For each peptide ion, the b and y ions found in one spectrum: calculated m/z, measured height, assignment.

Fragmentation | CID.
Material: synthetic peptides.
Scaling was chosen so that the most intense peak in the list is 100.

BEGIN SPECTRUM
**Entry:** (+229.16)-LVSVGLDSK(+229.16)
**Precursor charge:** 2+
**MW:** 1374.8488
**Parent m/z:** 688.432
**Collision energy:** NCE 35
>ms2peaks
x=463.31 y=100 "y(2)"
x=913.56 y=75 "b(7)"
x=748.44 y=42 "y(5)"
x=934.54 y=40 "y(7)"
x=343.25 y=28 "b(1)"
x=442.32 y=28 "b(2)"
x=1033.61 y=28 "y(8)"
x=529.35 y=23 "b(3)"
x=628.42 y=22 "b(4)"
x=578.33 y=13 "y(3)"
x=847.51 y=13 "y(6)"
x=798.53 y=9 "b(6)"
x=376.28 y=7 "y(1)"
x=1000.59 y=3 "b(8)"
END SPECTRUM

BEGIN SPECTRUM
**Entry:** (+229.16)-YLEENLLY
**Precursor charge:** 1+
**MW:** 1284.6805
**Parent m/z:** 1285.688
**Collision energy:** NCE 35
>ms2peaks
x=1104.61 y=100 "b(7)"
x=991.53 y=91 "b(6)"
x=878.45 y=64 "b(5)"
x=764.40 y=22 "b(4)"
x=635.36 y=17 "b(3)"
x=506.32 y=7 "b(2)"
x=393.23 y=4 "b(1)"
END SPECTRUM

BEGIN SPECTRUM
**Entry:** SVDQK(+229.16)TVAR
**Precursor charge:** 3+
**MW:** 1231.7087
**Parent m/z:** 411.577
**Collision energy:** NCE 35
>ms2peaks
x=523.81 y=100 "y(7)(2+)"
x=394.23 y=17 "b(5)(2+)"
x=446.27 y=12 "y(4)"
x=187.11 y=8 "b(2)"
x=246.16 y=8 "y(2)"
x=466.30 y=8 "y(6)(2+)"
x=494.29 y=4 "b(7)(2+)"
x=345.22 y=3 "y(3)"
x=444.75 y=3 "b(6)(2+)"
x=302.13 y=2 "b(3)"
x=175.12 y=1 "y(1)"
x=430.19 y=1 "b(4)"
END SPECTRUM

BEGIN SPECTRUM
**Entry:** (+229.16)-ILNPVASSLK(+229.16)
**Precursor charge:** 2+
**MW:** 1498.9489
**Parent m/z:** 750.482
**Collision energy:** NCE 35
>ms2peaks
x=930.58 y=100 "y(7)"
x=570.38 y=79 "b(3)"
x=1044.63 y=46 "y(8)"
x=1157.71 y=40 "y(9)"
x=456.34 y=37 "b(2)"
x=343.25 y=35 "b(1)"
x=663.42 y=27 "y(4)"
x=734.46 y=26 "y(5)"
x=376.28 y=18 "y(1)"
x=837.54 y=17 "b(6)"
x=576.39 y=13 "y(3)"
x=766.50 y=13 "b(5)"
x=489.36 y=9 "y(2)"
x=833.53 y=8 "y(6)"
x=924.57 y=8 "b(7)"
x=667.43 y=7 "b(4)"
x=1124.69 y=5 "b(9)"
x=1011.60 y=4 "b(8)"
x=465.79 y=1 "y(7)(2+)"
END SPECTRUM

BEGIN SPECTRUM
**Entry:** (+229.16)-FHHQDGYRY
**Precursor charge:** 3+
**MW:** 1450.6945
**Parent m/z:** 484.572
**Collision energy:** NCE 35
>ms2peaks
x=514.30 y=100 "b(2)"
x=469.71 y=65 "y(7)(2+)"
x=673.29 y=43 "y(5)"
x=326.18 y=39 "b(3)(2+)"
x=390.21 y=37 "b(4)(2+)"
x=801.35 y=30 "y(6)"
x=558.27 y=28 "y(4)"
x=651.36 y=24 "b(3)"
x=447.72 y=22 "b(5)(2+)"
x=476.24 y=19 "b(6)(2+)"
x=377.24 y=18 "b(1)"
x=635.82 y=5 "b(8)(2+)"
x=182.08 y=4 "y(1)"
x=338.18 y=4 "y(2)"
x=401.18 y=4 "y(6)(2+)"
x=538.24 y=4 "y(8)(2+)"
x=257.65 y=2 "b(2)(2+)"
x=501.25 y=1 "y(3)"
x=557.77 y=1 "b(7)(2+)"
x=938.41 y=1 "y(7)"
END SPECTRUM

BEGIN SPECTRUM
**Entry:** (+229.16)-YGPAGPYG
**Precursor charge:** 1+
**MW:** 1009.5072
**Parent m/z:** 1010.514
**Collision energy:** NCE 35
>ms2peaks
x=618.29 y=100 "y(7)"
x=675.37 y=64 "b(5)"
x=393.18 y=42 "y(4)"
x=450.26 y=41 "b(2)"
x=336.16 y=13 "y(3)"
x=561.27 y=13 "y(6)"
x=547.31 y=10 "b(3)"
x=935.48 y=10 "b(7)"
x=772.42 y=5 "b(6)"
x=464.21 y=2 "y(5)"
END SPECTRUM

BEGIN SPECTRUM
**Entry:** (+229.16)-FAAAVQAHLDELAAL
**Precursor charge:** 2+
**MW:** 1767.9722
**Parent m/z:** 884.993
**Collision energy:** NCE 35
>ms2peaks
x=783.93 y=100 "b(13)(2+)"
x=819.45 y=67 "b(14)(2+)"
x=748.41 y=39 "b(12)(2+)"
x=691.87 y=35 "b(11)(2+)"
x=627.35 y=23 "b(10)(2+)"
x=513.29 y=22 "b(8)(2+)"
x=569.83 y=11 "b(9)(2+)"
x=817.48 y=6 "b(6)"
x=888.51 y=5 "b(7)"
x=1025.57 y=5 "b(8)"
x=689.42 y=4 "b(5)"
x=590.35 y=3 "b(4)"
x=1138.66 y=3 "b(9)"
x=519.31 y=2 "b(3)"
x=625.84 y=2 "y(12)(2+)"
x=696.88 y=2 "y(14)(2+)"
x=377.24 y=1 "b(1)"
x=448.28 y=1 "b(2)"
x=1392.75 y=1 "y(14)"
END SPECTRUM

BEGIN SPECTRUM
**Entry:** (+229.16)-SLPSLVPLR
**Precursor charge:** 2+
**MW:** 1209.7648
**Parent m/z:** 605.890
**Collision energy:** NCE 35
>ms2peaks
x=781.49 y=100 "y(7)"
x=826.52 y=74 "b(6)"
x=430.29 y=42 "b(2)"
x=317.20 y=35 "b(1)"
x=727.46 y=35 "b(5)"
x=894.58 y=21 "y(8)"
x=1036.66 y=20 "b(8)"
x=385.26 y=16 "y(3)"
x=484.32 y=6 "y(4)"
x=175.12 y=5 "y(1)"
x=614.37 y=5 "b(4)"
x=299.21 y=4 "y(5)(2+)"
x=684.44 y=3 "y(6)"
x=923.58 y=2 "b(7)"
END SPECTRUM